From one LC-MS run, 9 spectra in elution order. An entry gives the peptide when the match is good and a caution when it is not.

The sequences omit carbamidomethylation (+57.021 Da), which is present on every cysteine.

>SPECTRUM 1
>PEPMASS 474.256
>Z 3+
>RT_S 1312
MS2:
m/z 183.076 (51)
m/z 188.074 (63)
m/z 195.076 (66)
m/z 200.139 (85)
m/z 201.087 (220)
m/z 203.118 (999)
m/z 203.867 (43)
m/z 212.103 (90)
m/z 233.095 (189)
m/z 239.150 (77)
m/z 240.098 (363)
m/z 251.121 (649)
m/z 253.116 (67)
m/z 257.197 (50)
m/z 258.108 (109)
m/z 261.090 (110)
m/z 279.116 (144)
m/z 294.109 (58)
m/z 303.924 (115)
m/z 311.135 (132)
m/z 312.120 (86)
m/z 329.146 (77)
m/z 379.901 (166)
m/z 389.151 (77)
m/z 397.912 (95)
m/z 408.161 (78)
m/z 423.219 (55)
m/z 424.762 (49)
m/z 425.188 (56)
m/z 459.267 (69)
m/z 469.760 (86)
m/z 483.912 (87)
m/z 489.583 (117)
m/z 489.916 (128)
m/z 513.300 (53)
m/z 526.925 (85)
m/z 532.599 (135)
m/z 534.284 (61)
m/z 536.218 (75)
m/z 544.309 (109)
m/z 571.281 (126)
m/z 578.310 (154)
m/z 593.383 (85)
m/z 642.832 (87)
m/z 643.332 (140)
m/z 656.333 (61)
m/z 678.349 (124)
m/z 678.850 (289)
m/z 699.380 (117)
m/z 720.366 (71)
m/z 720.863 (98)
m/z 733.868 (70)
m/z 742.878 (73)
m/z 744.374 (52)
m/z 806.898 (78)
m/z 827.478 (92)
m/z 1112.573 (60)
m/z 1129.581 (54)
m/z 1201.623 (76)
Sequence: none found
Measured neutral mass: 1419.746 Da

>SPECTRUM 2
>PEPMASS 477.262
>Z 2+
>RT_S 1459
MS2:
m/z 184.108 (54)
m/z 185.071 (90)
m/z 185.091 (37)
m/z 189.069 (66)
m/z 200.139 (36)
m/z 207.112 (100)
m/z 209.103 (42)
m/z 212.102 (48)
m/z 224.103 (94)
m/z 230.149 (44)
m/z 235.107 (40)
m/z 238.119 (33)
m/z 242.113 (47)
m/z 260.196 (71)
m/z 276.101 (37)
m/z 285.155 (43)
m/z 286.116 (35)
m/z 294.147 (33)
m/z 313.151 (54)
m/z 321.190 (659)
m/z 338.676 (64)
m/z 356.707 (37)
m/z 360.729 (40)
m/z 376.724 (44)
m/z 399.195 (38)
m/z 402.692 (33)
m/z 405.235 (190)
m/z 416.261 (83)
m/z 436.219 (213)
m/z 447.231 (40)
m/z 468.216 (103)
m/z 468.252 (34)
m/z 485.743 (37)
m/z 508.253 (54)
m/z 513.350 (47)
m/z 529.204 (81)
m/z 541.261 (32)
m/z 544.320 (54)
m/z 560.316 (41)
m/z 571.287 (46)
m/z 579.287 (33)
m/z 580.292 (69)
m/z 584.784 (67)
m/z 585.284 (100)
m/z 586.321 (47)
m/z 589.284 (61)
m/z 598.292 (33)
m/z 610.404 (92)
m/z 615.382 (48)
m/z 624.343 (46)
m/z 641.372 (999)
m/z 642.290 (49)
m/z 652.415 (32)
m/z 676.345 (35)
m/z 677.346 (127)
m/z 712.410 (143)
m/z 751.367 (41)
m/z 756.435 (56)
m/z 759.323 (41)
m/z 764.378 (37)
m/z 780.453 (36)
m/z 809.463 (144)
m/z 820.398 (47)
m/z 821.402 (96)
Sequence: no confident match
Measured neutral mass: 952.509 Da

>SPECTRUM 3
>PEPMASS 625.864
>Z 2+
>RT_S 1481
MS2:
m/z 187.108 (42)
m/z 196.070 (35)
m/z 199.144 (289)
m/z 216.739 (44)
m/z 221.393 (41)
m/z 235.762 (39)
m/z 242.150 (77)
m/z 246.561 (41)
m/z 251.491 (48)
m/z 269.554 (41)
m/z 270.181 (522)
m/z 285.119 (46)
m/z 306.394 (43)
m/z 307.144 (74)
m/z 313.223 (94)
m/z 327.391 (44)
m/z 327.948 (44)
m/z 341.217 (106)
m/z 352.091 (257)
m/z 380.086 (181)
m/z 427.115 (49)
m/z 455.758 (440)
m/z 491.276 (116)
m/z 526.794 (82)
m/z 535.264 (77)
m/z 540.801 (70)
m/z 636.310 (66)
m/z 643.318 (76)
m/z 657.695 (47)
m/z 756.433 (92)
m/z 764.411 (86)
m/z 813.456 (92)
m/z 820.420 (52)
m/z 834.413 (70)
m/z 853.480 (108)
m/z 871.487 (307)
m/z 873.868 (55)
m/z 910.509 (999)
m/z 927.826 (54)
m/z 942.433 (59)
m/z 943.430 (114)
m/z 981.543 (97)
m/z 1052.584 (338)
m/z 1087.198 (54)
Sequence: unassigned
Measured neutral mass: 1249.713 Da

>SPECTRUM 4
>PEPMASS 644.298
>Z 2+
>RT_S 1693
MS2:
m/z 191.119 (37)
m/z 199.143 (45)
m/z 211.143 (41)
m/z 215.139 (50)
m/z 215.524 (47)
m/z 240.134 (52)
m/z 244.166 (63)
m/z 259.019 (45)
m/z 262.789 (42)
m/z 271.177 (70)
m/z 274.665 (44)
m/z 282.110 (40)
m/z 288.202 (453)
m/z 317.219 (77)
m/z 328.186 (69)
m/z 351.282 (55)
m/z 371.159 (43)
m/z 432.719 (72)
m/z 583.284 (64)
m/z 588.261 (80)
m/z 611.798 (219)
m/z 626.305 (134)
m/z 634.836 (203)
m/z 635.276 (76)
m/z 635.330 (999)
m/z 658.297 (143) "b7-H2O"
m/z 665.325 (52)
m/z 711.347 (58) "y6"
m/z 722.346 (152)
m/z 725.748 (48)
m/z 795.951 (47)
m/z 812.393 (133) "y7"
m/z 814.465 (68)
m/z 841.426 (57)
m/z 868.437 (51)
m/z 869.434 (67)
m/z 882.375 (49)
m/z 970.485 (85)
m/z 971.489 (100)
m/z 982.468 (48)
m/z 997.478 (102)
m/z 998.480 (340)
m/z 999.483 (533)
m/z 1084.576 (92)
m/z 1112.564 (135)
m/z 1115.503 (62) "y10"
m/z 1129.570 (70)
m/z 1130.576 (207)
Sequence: ATSSETVSACFK - leaning, 80%; else other - doubtful, 20%
Measured neutral mass: 1286.581 Da

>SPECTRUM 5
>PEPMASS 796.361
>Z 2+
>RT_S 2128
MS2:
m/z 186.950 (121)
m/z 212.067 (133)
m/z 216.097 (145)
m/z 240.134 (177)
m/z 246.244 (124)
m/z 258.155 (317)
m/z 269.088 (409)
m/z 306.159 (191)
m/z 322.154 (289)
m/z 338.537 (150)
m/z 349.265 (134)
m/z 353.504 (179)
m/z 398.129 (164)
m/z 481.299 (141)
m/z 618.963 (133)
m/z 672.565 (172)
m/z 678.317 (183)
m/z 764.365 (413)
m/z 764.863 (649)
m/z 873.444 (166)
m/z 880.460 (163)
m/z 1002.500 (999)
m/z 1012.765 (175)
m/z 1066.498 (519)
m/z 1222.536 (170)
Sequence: no confident match
Measured neutral mass: 1590.707 Da

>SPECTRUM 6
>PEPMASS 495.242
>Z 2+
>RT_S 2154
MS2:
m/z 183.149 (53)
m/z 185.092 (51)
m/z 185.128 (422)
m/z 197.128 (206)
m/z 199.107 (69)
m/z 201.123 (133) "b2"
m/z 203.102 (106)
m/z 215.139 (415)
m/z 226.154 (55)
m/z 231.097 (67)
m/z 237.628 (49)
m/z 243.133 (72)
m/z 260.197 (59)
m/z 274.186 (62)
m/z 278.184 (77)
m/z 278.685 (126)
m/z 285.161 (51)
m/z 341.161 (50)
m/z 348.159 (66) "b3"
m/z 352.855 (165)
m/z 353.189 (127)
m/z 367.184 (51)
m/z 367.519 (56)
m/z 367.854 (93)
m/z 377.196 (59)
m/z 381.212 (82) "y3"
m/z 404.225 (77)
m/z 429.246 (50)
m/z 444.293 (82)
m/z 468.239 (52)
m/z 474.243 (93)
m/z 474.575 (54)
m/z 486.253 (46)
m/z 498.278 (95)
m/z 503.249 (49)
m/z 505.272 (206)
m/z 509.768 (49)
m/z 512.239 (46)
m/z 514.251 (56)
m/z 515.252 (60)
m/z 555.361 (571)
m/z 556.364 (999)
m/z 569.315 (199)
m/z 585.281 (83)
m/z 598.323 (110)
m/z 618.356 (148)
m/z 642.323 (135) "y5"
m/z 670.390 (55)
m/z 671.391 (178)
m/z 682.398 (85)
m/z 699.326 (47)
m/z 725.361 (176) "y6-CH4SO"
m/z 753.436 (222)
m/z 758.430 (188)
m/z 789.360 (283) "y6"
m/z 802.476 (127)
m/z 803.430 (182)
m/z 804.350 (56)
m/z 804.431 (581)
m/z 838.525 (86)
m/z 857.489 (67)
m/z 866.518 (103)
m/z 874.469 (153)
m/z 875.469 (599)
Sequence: SLM[Oxidation]NFSFK - doubtful, 35%; else other - leaning, 65%
Measured neutral mass: 988.469 Da

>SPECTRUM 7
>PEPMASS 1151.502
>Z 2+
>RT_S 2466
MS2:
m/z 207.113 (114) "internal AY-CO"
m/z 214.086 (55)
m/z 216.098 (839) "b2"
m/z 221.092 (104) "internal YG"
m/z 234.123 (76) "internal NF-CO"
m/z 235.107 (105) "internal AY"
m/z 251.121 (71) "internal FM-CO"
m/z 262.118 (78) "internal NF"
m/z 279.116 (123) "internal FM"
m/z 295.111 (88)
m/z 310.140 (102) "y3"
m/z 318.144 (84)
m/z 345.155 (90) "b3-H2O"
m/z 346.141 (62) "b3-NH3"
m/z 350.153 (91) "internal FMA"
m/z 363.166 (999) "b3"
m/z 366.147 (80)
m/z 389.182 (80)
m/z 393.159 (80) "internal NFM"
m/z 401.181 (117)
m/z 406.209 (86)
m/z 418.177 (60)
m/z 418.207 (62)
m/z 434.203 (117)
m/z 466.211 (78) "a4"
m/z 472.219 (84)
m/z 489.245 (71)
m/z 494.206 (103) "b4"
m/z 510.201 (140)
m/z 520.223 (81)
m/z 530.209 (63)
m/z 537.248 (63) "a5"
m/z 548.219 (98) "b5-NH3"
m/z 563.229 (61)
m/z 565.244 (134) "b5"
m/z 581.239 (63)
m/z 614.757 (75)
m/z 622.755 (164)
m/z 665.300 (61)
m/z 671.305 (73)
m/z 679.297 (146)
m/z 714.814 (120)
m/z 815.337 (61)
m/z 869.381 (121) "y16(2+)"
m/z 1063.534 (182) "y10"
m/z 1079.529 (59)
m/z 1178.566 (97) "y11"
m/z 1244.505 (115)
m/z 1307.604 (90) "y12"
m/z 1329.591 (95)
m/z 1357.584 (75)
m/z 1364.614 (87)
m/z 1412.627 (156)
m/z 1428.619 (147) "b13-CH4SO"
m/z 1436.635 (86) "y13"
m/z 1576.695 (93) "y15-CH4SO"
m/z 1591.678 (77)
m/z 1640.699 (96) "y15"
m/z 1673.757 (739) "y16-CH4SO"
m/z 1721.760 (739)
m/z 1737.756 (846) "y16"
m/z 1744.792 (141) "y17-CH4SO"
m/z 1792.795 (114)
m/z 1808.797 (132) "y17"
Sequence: TNFMAPGM[Oxidation]EEDRPMGQIAYGA - confident, 99%
Formula: C97H148N26O33S3; Taxon: Chaetomium thermophilum; Measured neutral mass: 2300.989 Da

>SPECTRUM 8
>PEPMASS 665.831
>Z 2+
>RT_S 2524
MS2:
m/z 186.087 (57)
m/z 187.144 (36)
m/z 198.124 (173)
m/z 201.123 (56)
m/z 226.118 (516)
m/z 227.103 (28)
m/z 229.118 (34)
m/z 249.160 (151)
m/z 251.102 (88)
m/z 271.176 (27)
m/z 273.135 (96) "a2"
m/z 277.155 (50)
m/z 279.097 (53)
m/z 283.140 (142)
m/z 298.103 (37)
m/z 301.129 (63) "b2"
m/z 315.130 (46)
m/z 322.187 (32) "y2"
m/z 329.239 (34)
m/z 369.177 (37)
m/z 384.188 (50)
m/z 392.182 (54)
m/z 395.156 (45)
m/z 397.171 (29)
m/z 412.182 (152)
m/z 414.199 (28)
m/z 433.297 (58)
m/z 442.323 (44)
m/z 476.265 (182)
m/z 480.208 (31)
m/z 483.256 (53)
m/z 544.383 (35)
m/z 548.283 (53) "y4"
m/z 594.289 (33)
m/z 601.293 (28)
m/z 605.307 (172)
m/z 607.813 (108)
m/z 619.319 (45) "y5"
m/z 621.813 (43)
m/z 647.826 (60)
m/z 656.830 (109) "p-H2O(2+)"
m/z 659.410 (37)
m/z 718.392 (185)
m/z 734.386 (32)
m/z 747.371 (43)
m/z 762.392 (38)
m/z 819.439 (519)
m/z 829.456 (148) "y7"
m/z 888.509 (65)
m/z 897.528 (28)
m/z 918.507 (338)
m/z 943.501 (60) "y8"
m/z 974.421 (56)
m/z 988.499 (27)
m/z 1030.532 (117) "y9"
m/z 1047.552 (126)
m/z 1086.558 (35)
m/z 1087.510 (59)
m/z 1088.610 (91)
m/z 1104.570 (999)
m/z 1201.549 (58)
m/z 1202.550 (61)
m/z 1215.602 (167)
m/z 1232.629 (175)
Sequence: NWSNPLAPEFR - fairly confident, 85%; else other - doubtful, 15%
Formula: C61H87N17O17; Taxon: Chaetomium thermophilum; Measured neutral mass: 1329.647 Da

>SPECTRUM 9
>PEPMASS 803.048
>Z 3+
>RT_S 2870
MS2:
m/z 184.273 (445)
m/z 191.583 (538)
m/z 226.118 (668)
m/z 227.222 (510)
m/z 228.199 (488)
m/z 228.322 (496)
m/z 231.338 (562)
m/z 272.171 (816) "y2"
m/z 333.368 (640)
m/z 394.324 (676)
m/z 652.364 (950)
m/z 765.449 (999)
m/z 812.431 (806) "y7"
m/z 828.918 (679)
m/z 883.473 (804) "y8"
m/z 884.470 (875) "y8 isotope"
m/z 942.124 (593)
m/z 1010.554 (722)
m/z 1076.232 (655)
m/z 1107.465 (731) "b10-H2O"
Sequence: FFDGEGPDLFAEAQAAQNNIPR - tentative, 60%; else other - tentative, 40%
Measured neutral mass: 2406.122 Da

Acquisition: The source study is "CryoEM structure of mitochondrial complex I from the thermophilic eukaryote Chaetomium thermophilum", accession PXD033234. The biological material was derived from Thermochaetoides thermophila. Sample details: material: purified mitochondrial complex I. Proteolytic enzyme: trypsin. Instrument = Orbitrap Fusion Lumos; fragmentation = HCD.